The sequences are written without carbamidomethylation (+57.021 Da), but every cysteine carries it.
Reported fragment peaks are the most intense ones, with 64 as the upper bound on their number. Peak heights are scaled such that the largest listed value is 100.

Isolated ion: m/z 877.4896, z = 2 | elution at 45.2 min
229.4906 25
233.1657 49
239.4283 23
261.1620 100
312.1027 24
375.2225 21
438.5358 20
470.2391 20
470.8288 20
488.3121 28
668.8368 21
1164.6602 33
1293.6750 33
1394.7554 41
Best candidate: LFVTEGTLEYLLLDK
ID confidence: 90%
Modified residues: none; Elemental formula: C83H132N16O25; Precursor error: +5.5 ppm; Share of listed intensity explained: 59%; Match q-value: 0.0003; Order taken from the database: L1-F2, T4-E5, G6-L11, L13-K15
Annotation:
  233.1657 a2
  261.1620 b2
  375.2225 y3
  488.3121 y4
  1164.6602 y10
  1394.7554 y12

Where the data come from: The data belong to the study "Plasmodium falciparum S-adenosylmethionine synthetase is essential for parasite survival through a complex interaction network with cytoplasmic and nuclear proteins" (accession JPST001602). The protease here was trypsin. Peptide fragmentation: HCD.